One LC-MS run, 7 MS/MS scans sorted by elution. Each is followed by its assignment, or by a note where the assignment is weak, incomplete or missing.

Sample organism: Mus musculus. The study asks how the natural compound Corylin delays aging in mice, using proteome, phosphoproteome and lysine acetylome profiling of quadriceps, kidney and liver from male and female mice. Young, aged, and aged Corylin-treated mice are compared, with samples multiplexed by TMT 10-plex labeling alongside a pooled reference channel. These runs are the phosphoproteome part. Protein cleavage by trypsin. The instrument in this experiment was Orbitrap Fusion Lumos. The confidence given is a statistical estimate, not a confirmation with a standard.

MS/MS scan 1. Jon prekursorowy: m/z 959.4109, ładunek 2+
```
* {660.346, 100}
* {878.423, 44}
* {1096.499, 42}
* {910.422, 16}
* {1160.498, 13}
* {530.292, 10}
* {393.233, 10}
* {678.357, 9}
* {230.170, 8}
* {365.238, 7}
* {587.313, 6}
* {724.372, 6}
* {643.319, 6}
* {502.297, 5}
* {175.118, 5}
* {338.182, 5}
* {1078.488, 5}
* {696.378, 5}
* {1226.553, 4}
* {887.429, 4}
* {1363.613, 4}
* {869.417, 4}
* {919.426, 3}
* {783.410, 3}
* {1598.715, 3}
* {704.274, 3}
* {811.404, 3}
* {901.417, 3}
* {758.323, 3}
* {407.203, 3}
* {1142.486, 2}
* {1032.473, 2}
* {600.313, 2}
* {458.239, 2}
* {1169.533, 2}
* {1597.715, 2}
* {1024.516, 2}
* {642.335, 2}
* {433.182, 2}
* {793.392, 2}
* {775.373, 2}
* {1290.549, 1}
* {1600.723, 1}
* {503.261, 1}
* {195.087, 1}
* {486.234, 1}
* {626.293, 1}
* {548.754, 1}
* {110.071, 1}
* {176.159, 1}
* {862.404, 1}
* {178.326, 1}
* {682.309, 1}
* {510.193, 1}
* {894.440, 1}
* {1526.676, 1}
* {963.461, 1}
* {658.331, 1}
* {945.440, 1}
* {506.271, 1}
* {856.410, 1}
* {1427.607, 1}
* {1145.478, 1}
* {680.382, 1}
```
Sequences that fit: {"(tmt)-YHGHSM(ox)SDPGVS(ph)YR": "99%"}
PTMs: a TMT 6/10/11-plex tag on the N-terminus, oxidation on M6 and phosphorylation on S12
Molecular formula: C76[13C]4H118N22[15N]O28PS
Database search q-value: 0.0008
Taxon: Mus musculus
Assignments:
175.12 y1 +R
338.18 y2 +Y
758.32 y6
393.23 b1 +(tmt)-Y
530.29 b2 +H
587.31 b3 +G
724.37 b4 +H
811.40 b5 +S
1160.50 b8 +M(ox)SD
407.20 y3-H3PO4
506.27 y4-H3PO4
660.35 y6-H3PO4
775.37 y7-H3PO4
862.40 y8-H3PO4
1290.55 y12-H3PO4
1427.61 y13-H3PO4
793.39 b5-H2O
894.44 b6-CH4SO
1096.50 b8-CH4SO
1142.49 b8-H2O
365.24 a1
502.30 a2
696.38 a4
783.41 a5
910.42 p-H3PO4++
195.09 HG internal
110.07 immonium H
230.17 whole tag

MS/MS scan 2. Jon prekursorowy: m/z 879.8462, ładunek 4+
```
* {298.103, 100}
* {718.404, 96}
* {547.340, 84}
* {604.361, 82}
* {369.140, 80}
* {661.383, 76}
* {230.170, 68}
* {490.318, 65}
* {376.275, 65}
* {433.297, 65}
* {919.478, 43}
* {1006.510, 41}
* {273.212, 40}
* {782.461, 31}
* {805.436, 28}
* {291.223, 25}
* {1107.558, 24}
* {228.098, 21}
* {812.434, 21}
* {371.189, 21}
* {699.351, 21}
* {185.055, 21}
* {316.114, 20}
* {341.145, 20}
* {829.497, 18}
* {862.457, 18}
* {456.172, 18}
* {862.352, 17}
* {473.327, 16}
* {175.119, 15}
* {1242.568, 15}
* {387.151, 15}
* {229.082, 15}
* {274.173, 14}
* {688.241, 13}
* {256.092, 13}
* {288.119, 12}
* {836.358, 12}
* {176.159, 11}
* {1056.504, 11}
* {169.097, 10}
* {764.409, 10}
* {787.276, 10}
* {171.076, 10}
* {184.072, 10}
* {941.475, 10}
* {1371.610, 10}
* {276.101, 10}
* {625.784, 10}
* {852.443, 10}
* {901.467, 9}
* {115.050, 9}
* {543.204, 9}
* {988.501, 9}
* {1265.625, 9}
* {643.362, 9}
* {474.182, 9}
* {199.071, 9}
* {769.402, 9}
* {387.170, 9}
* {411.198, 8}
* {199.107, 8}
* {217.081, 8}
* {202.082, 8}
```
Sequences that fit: {"(ac)-ADSASES(ph)DTDAAGGGPAAM(ox)QSSC(mmts)SATSGGSGGGGGGK(tmt)": "55%", "(ac)-ADSASESDT(ph)DAAGGGPAAM(ox)QSSC(mmts)SATSGGSGGGGGGK(tmt)": "15%", "(ac)-ADSASESDTDAAGGGPAAM(ox)QS(ph)SC(mmts)SATSGGSGGGGGGK(tmt)": "10%", "(ac)-ADSASESDTDAAGGGPAAM(ox)QSS(ph)C(mmts)SATSGGSGGGGGGK(tmt)": "10%"}
Taxon: Mus musculus
Assignments, assuming the first:
376.28 y1 +K(tmt)
433.30 y2 +G
490.32 y3 +G
547.34 y4 +G
274.17 y4++
604.36 y5 +G
661.38 y6 +G
718.40 y7 +G
805.44 y8 +S
862.46 y9 +G
919.48 y10 +G
1006.51 y11 +S
1107.56 y12 +T
1265.63 y14 +SA
229.08 b2 +(ac)-AD
316.11 b3 +S
387.15 b4 +A
474.18 b5 +S
901.47 y10-H2O
988.50 y11-H2O
298.10 b3-H2O
369.14 b4-H2O
456.17 b5-H2O
787.28 b8-H3PO4
288.12 a3
115.05 GG internal
169.10 PA internal
184.07 SGG-H2O internal
199.07 SE-H2O internal
202.08 SGG internal
217.08 SE internal
276.10 M(ox)Q internal
387.17 PAAM(ox) internal
230.17 whole tag

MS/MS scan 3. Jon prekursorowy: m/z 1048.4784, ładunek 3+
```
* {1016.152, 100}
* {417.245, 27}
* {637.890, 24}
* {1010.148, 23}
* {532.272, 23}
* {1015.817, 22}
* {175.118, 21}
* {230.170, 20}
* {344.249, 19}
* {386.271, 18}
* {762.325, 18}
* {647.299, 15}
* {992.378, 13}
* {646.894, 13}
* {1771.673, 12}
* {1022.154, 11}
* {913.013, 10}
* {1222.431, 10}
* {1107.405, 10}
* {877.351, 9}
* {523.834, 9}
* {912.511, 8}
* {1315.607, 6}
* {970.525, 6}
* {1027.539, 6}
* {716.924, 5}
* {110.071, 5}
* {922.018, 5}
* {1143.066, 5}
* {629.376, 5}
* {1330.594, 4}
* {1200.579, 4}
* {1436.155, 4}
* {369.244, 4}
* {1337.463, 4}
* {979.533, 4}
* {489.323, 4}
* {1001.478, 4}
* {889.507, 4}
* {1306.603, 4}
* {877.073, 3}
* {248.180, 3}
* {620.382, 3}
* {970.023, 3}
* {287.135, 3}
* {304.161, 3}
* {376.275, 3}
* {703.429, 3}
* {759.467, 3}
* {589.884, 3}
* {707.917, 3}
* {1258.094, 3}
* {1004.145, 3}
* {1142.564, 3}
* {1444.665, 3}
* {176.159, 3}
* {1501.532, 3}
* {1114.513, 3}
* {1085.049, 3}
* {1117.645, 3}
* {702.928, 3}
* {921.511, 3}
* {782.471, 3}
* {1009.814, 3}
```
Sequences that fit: {"(tmt)-RPHK(tmt)S(ph)LDGTLYDDDDDDDDIER": "99%"}
PTMs: a TMT 6/10/11-plex tag on the N-terminus, a TMT 6/10/11-plex tag on K4 and phosphorylation on S5
Molecular formula: C122[13C]8H202N33[15N]2O53P
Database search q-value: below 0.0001
Assignments:
175.12 y1 +R
304.16 y2 +E
417.25 y3 +I
532.27 y4 +D
647.30 y5 +D
762.33 y6 +D
877.35 y7 +D
992.38 y8 +D
1107.41 y9 +D
1222.43 y10 +D
1337.46 y11 +D
1771.67 y15
386.27 b1 +(tmt)-R
620.38 b3 +PH
489.32 b4++ +K(tmt)
287.14 y2-NH3
1330.59 y21-H3PO4++
523.83 b5-H3PO4++
637.89 b7-H3PO4++
716.92 b9-H3PO4++
912.51 b12-H3PO4++
970.02 b13-H3PO4++
1027.54 b14-H3PO4++
1085.05 b15-H3PO4++
1142.56 b16-H3PO4++
1436.16 b21-H3PO4++
1015.82 p-H3PO4+++
110.07 immonium H
230.17 whole tag
913.01 b12-H3PO4++ M+1
970.53 b13-H3PO4++ M+1
1143.07 b16-H3PO4++ M+1

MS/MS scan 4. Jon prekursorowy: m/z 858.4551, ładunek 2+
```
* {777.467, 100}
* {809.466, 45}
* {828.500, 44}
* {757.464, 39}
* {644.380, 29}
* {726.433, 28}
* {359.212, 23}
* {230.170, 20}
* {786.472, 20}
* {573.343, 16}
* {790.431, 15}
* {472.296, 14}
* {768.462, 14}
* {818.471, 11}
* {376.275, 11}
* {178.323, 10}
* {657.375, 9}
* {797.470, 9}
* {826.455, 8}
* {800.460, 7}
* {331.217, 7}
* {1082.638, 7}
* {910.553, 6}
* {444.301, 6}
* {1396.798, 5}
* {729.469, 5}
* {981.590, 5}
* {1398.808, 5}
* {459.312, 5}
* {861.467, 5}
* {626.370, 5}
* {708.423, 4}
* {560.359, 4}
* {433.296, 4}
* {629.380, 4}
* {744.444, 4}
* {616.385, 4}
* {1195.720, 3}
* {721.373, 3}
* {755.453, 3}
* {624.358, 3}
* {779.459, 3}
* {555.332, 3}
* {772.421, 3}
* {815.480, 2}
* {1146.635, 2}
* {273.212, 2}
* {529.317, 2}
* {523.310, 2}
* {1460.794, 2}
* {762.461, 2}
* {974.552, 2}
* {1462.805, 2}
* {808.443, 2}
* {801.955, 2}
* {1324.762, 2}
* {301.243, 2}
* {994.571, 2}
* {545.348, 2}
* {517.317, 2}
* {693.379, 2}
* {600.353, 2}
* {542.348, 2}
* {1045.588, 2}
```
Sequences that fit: {"(tmt)-EITALAPS(ph)TM(ox)K(tmt)": "98%"}
PTMs: a TMT 6/10/11-plex tag on the N-terminus, phosphorylation on S8, oxidation on M10 and a TMT 6/10/11-plex tag on K11
Molecular formula: C66[13C]8H129N14[15N]2O25PS
Assignments:
376.28 y1 +K(tmt)
523.31 y2 +M(ox)
624.36 y3 +T
359.21 b1 +(tmt)-E
472.30 b2 +I
573.34 b3 +T
644.38 b4 +A
757.46 b5 +L
828.50 b6 +A
459.31 y2-CH4SO
560.36 y3-CH4SO
693.38 y4-H3PO4
790.43 y5-H3PO4
861.47 y6-H3PO4
974.55 y7-H3PO4
1045.59 y8-H3PO4
1146.64 y9-H3PO4
555.33 b3-H2O
626.37 b4-H2O
994.57 b8-H3PO4
331.22 a1
444.30 a2
545.35 a3
616.39 a4
729.47 a5
809.47 p-H3PO4++
826.46 p-CH4SO++
230.17 whole tag

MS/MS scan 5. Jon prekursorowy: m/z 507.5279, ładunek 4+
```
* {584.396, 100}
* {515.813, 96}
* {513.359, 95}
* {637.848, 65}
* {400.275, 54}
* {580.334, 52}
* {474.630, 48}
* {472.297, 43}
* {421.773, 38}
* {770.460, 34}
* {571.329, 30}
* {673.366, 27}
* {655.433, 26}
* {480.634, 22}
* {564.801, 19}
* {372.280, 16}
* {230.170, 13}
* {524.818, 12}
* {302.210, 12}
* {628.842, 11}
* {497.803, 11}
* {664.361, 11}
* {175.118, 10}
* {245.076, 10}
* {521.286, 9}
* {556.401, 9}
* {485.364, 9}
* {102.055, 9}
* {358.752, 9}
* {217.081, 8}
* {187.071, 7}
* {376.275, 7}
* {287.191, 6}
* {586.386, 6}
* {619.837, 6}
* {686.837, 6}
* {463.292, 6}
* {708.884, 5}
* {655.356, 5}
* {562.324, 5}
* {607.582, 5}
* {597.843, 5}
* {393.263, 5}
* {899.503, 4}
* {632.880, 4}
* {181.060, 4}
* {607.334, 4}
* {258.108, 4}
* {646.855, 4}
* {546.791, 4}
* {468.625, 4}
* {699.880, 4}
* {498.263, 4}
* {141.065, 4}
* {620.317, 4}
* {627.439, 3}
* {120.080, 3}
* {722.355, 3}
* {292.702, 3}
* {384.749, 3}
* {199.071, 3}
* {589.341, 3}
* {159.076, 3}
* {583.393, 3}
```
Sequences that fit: {"(tmt)-GILAADESTGS(ph)IAK(tmt)R": "99%"}
PTMs: a TMT 6/10/11-plex tag on the N-terminus, phosphorylation on S11 and a TMT 6/10/11-plex tag on K14
Molecular formula: C78[13C]8H150N21[15N]2O30P
Assignments:
175.12 y1 +R
302.21 y3++ +AK(tmt)
358.75 y4++ +I
521.29 y7++ +TGS(ph)
564.80 y8++ +S
686.84 y10++ +DE
722.36 y11++ +A
287.19 b1 +(tmt)-G
400.28 b2 +I
513.36 b3 +L
584.40 b4 +A
655.43 b5 +A
770.46 b6 +D
899.50 b7 +E
586.39 y3-NH3
393.26 y5-H3PO4++
421.77 y6-H3PO4++
472.30 y7-H3PO4++
515.81 y8-H3PO4++
580.33 y9-H3PO4++
620.32 y9-H2O++
637.85 y10-H3PO4++
673.37 y11-H3PO4++
708.88 y12-H3PO4++
372.28 a2
485.36 a3
556.40 a4
627.44 a5
141.07 TG-H2O internal
159.08 TG internal
187.07 AD internal
199.07 ES-H2O internal
217.08 ES internal
245.08 DE internal
258.11 AAD internal
102.06 immonium E
230.17 whole tag

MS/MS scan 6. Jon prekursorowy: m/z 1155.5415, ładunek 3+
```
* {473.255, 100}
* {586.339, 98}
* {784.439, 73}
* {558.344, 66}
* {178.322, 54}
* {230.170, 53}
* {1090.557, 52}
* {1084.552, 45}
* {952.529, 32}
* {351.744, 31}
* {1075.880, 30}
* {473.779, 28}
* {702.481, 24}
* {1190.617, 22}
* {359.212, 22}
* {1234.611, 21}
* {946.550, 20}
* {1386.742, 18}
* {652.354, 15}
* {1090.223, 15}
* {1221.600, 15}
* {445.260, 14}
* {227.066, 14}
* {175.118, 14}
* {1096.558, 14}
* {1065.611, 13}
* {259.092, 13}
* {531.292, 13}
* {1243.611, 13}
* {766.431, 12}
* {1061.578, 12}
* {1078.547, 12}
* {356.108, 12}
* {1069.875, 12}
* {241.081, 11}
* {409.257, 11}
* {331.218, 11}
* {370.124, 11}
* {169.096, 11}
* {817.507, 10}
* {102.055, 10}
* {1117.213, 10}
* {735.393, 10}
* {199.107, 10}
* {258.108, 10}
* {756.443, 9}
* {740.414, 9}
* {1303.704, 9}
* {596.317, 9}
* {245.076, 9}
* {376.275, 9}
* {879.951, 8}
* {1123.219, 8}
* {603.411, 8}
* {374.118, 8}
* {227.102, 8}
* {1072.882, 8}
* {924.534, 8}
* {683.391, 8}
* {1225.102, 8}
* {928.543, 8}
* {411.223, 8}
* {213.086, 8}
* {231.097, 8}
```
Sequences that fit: {"(tmt)-ENIPTPALES(ph)TESSNTT(ph)IEDEDVK(tmt)AR": "20%", "(tmt)-ENIPTPALESTES(ph)SNTT(ph)IEDEDVK(tmt)AR": "20%", "(tmt)-ENIPTPALESTESS(ph)NTT(ph)IEDEDVK(tmt)AR": "20%", "(tmt)-ENIPTPALESTESSNT(ph)T(ph)IEDEDVK(tmt)AR": "10%"}
Assignments, assuming the first:
175.12 y1 +R
603.41 y3 +K(tmt)A
702.48 y4 +V
351.74 y4++
817.51 y5 +D
409.26 y5++
946.55 y6 +E
473.78 y6++
1061.58 y7 +D
531.29 y7++
1190.62 y8 +E
1303.70 y9 +I
652.35 y9++
359.21 b1 +(tmt)-E
473.26 b2 +N
586.34 b3 +I
683.39 b4 +P
784.44 b5 +T
952.53 b7 +PA
1065.61 b8 +L
928.54 y6-H2O
1386.74 y10-H3PO4
766.43 b5-H2O
331.22 a1
445.26 a2
558.34 a3
756.44 a5
924.53 a7
169.10 PA internal
199.11 PT internal
213.09 TE-H2O internal
227.07 ED-H2O internal
231.10 TE internal
245.08 ED internal
356.11 EDE-H2O internal
374.12 EDE internal
411.22 PALE internal
102.06 immonium E
230.17 whole tag

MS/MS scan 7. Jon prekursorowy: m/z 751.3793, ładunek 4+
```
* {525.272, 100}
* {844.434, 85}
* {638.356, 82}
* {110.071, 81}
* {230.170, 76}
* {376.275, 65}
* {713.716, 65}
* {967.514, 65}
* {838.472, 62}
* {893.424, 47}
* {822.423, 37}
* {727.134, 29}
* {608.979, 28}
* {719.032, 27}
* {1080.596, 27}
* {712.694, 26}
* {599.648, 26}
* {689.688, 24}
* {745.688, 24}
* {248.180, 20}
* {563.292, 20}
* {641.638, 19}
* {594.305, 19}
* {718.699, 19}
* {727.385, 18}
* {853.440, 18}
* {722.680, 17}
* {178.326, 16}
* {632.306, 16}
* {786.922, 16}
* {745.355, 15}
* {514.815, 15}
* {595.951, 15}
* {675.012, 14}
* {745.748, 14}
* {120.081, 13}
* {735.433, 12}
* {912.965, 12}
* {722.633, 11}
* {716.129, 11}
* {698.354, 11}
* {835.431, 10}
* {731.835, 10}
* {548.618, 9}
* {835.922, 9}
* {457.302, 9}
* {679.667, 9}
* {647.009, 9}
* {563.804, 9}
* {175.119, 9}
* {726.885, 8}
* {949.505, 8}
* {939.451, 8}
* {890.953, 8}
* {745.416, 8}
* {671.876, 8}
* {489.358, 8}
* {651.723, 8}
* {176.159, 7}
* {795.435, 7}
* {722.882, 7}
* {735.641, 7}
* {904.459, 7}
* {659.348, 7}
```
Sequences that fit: {"(tmt)-RK(tmt)TS(ph)DANETEDHLESLIC(mmts)K(tmt)": "75%", "(tmt)-RK(tmt)T(ph)SDANETEDHLESLIC(mmts)K(tmt)": "25%"}
Taxon: Mus musculus
Assignments, assuming the first:
376.28 y1 +K(tmt)
525.27 y2 +C(mmts)
638.36 y3 +I
838.47 y5 +SL
967.51 y6 +E
1080.60 y7 +L
563.80 b5++
893.42 b11++
595.95 b11+++
641.64 b12+++ +H
949.51 y6-H2O
457.30 b4-H3PO4++
514.82 b5-H3PO4++
671.88 b8-H3PO4++
786.92 b10-H3PO4++
844.43 b11-H3PO4++
912.97 b12-H3PO4++
726.89 p-H3PO4++++
110.07 immonium H
230.17 whole tag